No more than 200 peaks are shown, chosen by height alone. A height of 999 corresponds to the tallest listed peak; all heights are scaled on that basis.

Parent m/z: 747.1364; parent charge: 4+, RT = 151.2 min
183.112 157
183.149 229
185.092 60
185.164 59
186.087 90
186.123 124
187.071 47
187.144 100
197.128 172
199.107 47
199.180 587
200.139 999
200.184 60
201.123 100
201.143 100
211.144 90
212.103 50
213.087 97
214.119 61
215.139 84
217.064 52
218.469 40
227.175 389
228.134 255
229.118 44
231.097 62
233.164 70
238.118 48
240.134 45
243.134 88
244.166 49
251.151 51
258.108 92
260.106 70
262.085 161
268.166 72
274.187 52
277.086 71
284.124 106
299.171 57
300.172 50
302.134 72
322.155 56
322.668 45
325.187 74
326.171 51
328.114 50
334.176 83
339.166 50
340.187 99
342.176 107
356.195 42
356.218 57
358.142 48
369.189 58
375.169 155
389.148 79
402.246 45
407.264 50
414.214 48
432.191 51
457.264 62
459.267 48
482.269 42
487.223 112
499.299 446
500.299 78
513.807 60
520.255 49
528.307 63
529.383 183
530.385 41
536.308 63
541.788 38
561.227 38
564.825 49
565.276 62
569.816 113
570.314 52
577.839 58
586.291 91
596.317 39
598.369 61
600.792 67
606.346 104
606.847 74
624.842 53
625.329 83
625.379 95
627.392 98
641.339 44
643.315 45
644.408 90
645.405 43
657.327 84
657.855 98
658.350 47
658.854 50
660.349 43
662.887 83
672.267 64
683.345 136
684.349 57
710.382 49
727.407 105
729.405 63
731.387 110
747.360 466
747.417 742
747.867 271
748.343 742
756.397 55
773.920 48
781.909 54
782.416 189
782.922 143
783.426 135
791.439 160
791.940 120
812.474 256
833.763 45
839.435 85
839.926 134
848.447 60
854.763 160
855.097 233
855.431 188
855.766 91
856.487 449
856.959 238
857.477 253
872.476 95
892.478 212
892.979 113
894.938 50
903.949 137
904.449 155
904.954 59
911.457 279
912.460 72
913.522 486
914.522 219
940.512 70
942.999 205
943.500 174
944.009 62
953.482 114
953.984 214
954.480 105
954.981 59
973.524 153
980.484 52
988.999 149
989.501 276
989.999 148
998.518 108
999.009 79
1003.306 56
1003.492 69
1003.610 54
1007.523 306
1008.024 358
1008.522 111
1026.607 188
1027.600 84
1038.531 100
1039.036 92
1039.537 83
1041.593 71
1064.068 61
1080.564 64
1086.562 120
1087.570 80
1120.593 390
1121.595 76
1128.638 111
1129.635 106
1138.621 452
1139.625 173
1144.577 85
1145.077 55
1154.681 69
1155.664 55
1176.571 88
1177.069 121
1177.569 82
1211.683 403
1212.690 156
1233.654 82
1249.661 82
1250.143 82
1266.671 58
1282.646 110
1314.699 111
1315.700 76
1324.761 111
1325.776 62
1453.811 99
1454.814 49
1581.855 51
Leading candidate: NIPVPIEM[+15.9949]VAVEDTFGESGKPDDLLRK
Assignment confidence: 0.99
Intensity explained: 27%
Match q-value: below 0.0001
Protein match: Transketolase, C-terminal subunit (CT0804, Q8KE86)
Protein positions: 281-307
Organism: Chlorobaculum tepidum
Residues the ladder does not order: N1-I2, P5-I6, E7-M8, E12-D13, G16-E17, S18-K20, P21-D22, L24-K27
Assigned peaks:
200.14,a2
856.49,y7
989.50,y18++ isotope
228.13,b2
855.10,y23+++ isotope
953.98,y17++ isotope
855.43,y23+++ 2nd isotope
529.38,y4
854.76,y23+++
904.45,y16++ isotope
989.00,y18++
990.00,y18++ 2nd isotope
903.95,y16++
683.35,int PVPIEM[+15.9949]
1177.07,y21++ isotope
953.48,y17++
487.22,int PIEM[+15.9949]
1128.64,y10
1314.70,y12
731.39,y13++
1129.64,y10 isotope
954.48,y17++ 2nd isotope
1038.53,y19++
201.14,a2 isotope
340.19,int PIE
657.86,y12++
1039.04,y19++ isotope
586.29,int PIEM[+15.9949]V
855.77,y23+++ 3rd isotope
644.41,y5
1176.57,y21++
1144.58,y21-CH4SO++
657.33,int PIEM[+15.9949]VA
1039.54,y19++ 2nd isotope
1177.57,y21++ 2nd isotope
1315.70,y12 isotope
325.19,b3
1080.56,b10
536.31,int PVPIE
954.98,y17++ 3rd isotope
904.95,y16++ 2nd isotope
684.35,int PVPIEM[+15.9949] isotope
1145.08,y21-CH4SO++ isotope
781.91,y14++
980.48,y18-NH3++
328.11,int PDD
894.94,y16-H2O++
658.85,y12++ 2nd isotope
407.26,int IPVP
710.38,int PDDLLR
564.83,y10++
658.35,y12++ isotope
530.39,y4 isotope
Probably co-isolated: LLETAMQELGQITGQKPQVR, 3+, precursor 747.41. Ions: b2 227.18, y2 274.19, b3 356.22, y3 402.25, b4 457.26, y4 499.30, y5 627.39, y7 812.47, y8 913.52, y9 1026.61, y11 1211.68, y12 1324.76, y13 1453.81

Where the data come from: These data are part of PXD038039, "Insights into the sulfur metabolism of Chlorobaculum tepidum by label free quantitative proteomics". Sample: Chlorobaculum tepidum TLS. Recorded for this sample: material: whole cell lysate; time: 20 hours post incubation. Digestion enzyme: trypsin. MS2 fragmentation method: HCD.